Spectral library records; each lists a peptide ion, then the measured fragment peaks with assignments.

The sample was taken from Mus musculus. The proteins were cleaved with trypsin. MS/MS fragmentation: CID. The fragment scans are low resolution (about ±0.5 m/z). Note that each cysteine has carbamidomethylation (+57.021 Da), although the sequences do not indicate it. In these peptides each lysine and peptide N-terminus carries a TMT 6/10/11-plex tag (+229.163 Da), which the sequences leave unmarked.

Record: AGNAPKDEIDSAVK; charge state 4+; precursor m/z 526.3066
[238.3, 28] <y2^2+>;
[317.4, 13];
[365.9, 17];
[375.0, 15];
[376.3, 298] <y1>;
[377.4, 42] <y1 isotope>;
[414.8, 45];
[452.4, 112];
[464.4, 11];
[474.2, 22];
[475.3, 463] <y2>;
[476.3, 108] <y2 isotope>;
[477.4, 17];
[485.0, 17];
[491.0, 65];
[499.3, 60] <b6^2+>;
[501.9, 24];
[505.5, 27];
[507.8, 19];
[510.7, 31];
[513.8, 113];
[517.5, 51];
[519.8, 116];
[531.5, 14];
[534.3, 30];
[537.5, 1000];
[543.4, 491] <b4>;
[546.2, 21] <y3>;
[561.2, 11];
[570.4, 116];
[576.4, 608];
[621.4, 105] <b8^2+>;
[633.2, 11];
[677.7, 49];
[678.5, 39];
[735.5, 42] <b10^2+>;
[748.2, 12];
[770.0, 65];
[779.0, 28] <b11^2+>;
[805.5, 51];
[814.2, 68];
[815.0, 59]
Match probability: 0.99

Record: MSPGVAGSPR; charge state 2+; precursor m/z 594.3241
[230.2, 103];
[248.2, 41];
[255.2, 82] <y2-NH3>;
[333.2, 51] <a1>;
[355.1, 76];
[356.1, 111];
[361.2, 107] <b1>;
[376.3, 31];
[420.2, 32] <a2>;
[448.2, 152] <b2>;
[471.5, 26];
[472.2, 88];
[516.3, 33];
[533.7, 32];
[541.7, 78];
[544.8, 25];
[545.9, 34];
[551.4, 30];
[559.0, 537];
[561.3, 26];
[562.4, 69];
[564.0, 61];
[565.1, 78];
[566.4, 46];
[568.0, 1000];
[569.4, 54];
[570.1, 31];
[573.0, 990];
[575.0, 47];
[576.3, 147];
[577.7, 89];
[578.6, 34];
[579.4, 281];
[582.5, 54];
[583.4, 82];
[585.4, 918] <prec-H2O^2+>;
[588.0, 161];
[601.3, 56];
[602.1, 33];
[644.0, 26];
[646.3, 32];
[667.3, 35];
[669.9, 27];
[672.3, 44];
[680.7, 43];
[701.3, 96] <b5>;
[703.4, 48];
[709.6, 26];
[740.2, 202] <y8>;
[741.2, 33] <y8 isotope>;
[766.9, 70];
[772.2, 63];
[812.1, 40];
[827.3, 220] <y9>;
[828.3, 32] <y9 isotope>;
[829.3, 52] <b7>;
[916.4, 184] <b8>;
[943.3, 61];
[958.5, 91];
[1029.4, 54];
[1030.4, 124];
[1031.3, 97];
[1032.3, 90];
[1033.4, 93]
Match probability: 0.99

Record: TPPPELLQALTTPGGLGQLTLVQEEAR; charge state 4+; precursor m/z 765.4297
[376.3, 27];
[432.8, 111] <b6^2+>;
[473.4, 27];
[489.4, 197] <b7^2+>;
[504.2, 66] <y4>;
[553.2, 41];
[553.9, 32];
[589.0, 680] <b9^2+>;
[600.2, 54];
[632.1, 125] <y5>;
[633.2, 30] <y5 isotope>;
[645.5, 412] <b10^2+>;
[661.6, 25];
[674.1, 27];
[686.9, 75];
[693.6, 46];
[694.7, 27];
[696.1, 483] <b11^2+>;
[699.5, 95];
[705.6, 49];
[707.3, 35] <y13^2+>;
[715.4, 42];
[721.3, 191];
[727.2, 192] <y14-H2O^2+ or y14-NH3^2+>;
[731.2, 203] <y6>;
[732.3, 62] <y6 isotope>;
[733.2, 119] <b5-H2O>;
[735.8, 31] <y14^2+>;
[737.5, 1000];
[739.1, 45];
[746.2, 57];
[747.0, 49];
[747.8, 25];
[750.7, 48];
[752.1, 129];
[753.7, 32];
[756.6, 186];
[771.0, 41];
[775.3, 33];
[784.6, 874] <y15^2+>;
[798.0, 50];
[804.0, 101];
[810.0, 77];
[819.2, 31];
[835.2, 465] <y16^2+>;
[839.0, 72];
[844.3, 60] <y7>;
[845.2, 25] <y7 isotope>;
[864.2, 42];
[885.6, 524] <y17^2+>;
[895.7, 28];
[899.7, 36];
[908.7, 26];
[932.8, 43];
[936.3, 27];
[937.9, 26];
[938.9, 44];
[942.3, 395] <y18^2+>;
[945.2, 81] <y8>;
[946.3, 45] <y8 isotope>;
[962.5, 39];
[977.8, 194] <y19^2+>;
[1041.8, 37];
[1058.3, 39] <y9>
Match probability: 0.99

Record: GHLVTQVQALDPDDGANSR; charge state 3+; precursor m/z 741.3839
[272.1, 50];
[273.2, 36];
[376.1, 25] <y3>;
[416.2, 53];
[424.5, 42];
[433.2, 61] <b6^2+>;
[473.9, 19];
[482.6, 126] <b7^2+>;
[483.4, 36];
[491.2, 15];
[504.1, 24] <y5>;
[532.9, 17];
[546.8, 275] <b8^2+>;
[565.8, 22] <y11^2+>;
[573.6, 17];
[582.1, 404] <b9^2+>;
[582.8, 310];
[624.8, 39];
[625.4, 19];
[629.8, 36];
[636.1, 34] <b4>;
[637.1, 14] <b4 isotope>;
[638.6, 273];
[639.3, 275] <b10^2+>;
[679.2, 25] <y13^2+>;
[687.2, 14];
[688.0, 17];
[695.2, 16];
[696.5, 1000] <b11^2+>;
[706.3, 21];
[718.9, 15];
[720.4, 18];
[729.4, 39];
[732.2, 19];
[735.3, 39];
[794.0, 15];
[802.5, 25] <b13^2+>;
[813.1, 19];
[831.1, 351] <y8>;
[832.2, 187] <y8 isotope>;
[859.9, 26] <b14^2+>;
[865.2, 32] <b6>;
[888.5, 16];
[923.8, 41] <b16^2+>;
[929.2, 19];
[946.1, 236] <y9>;
[947.1, 149] <y9 isotope>;
[948.0, 25];
[964.4, 32] <b7>;
[965.4, 18] <b7 isotope>;
[981.2, 37];
[1024.3, 17];
[1059.2, 114] <y10>;
[1060.2, 71] <y10 isotope>;
[1080.3, 16];
[1081.2, 16];
[1082.3, 21];
[1130.2, 56] <y11>;
[1131.2, 51];
[1209.1, 27];
[1210.2, 92];
[1211.3, 73];
[1258.3, 32] <y12>;
[1259.3, 16] <y12 isotope>
Match probability: 0.99

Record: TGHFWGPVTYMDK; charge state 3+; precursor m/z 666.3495
[376.2, 273] <y1>;
[429.8, 115] <b5^2+>;
[458.5, 323] <b6^2+>;
[469.8, 144];
[491.2, 381] <y2>;
[506.6, 122] <b7^2+>;
[525.1, 138] <b3>;
[542.0, 810] <y7^2+>;
[556.3, 1000] <b8^2+ or y12^3+>;
[559.5, 100];
[565.3, 116];
[570.2, 121] <y8^2+>;
[570.9, 104];
[584.5, 182];
[597.7, 785] <b9-H2O^2+>;
[598.4, 117];
[602.2, 247];
[606.7, 436] <b9^2+>;
[614.4, 114];
[622.2, 614] <y3>;
[625.2, 92];
[630.8, 141];
[632.4, 88];
[639.9, 233];
[646.1, 116];
[647.8, 362];
[648.7, 424];
[650.7, 87];
[653.0, 654];
[654.1, 130];
[654.9, 93];
[657.1, 265];
[660.3, 478] <prec-H2O^3+>;
[670.3, 86];
[672.1, 143] <b4>;
[679.4, 358] <b10-H2O^2+>;
[682.1, 171];
[683.5, 108];
[688.1, 244] <b10^2+>;
[689.0, 143];
[691.4, 91];
[693.0, 99];
[696.7, 93];
[701.2, 122];
[728.9, 147];
[737.4, 177];
[744.9, 223] <b11-H2O^2+>;
[752.9, 169];
[753.8, 185] <b11^2+>;
[754.5, 153];
[785.2, 373] <y4>;
[807.9, 92];
[811.3, 263] <b12^2+>;
[830.5, 129];
[858.2, 260] <b5>;
[875.1, 134];
[886.2, 655] <y5>;
[887.2, 142] <y5 isotope>;
[915.2, 284] <b6>;
[928.3, 86];
[929.2, 87];
[931.5, 102];
[1082.3, 90] <y7>;
[1139.2, 151]
Match probability: 0.99